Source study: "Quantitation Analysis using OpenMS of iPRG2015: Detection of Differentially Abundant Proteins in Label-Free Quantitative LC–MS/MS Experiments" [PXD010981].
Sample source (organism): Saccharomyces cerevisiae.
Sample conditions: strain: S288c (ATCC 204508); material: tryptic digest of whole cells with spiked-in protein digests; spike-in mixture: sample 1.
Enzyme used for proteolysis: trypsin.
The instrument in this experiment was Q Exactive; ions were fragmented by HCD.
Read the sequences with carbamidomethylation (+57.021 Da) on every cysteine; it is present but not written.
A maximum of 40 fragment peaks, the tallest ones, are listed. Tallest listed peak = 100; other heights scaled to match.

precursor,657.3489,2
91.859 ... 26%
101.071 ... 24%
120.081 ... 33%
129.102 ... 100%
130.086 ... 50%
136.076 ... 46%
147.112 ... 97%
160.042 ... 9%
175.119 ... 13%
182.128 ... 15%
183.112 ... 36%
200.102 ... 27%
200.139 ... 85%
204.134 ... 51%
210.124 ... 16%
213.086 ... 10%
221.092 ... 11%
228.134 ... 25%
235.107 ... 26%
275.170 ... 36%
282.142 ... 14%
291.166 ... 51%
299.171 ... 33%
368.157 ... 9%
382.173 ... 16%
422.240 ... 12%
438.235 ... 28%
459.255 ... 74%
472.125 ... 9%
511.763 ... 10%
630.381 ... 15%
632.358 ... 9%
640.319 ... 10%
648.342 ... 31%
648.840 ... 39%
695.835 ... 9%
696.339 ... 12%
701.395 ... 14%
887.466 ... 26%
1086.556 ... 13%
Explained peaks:
ion	m/z
y1-H2O	129.102
y1	147.112
a2	200.139
y4	459.255
y1-NH3	130.086
precursor-NH3++	648.840
y2	275.170
b3	299.171
precursor-H2O++	648.342
int(AQ)	200.102
y7	887.466
b2	228.134
a1	101.071
b2-H2O	210.124
y6	701.395
b3-NH3	282.142
y9	1086.556
Best candidate: QVAQWNKPSQK (confidence 99%)
Formula: C58H92N18O17; Theoretical neutral mass: 1312.6888 Da; Share of listed intensity explained: 60%; Bond coverage: 7 of 10; Species: Saccharomyces cerevisiae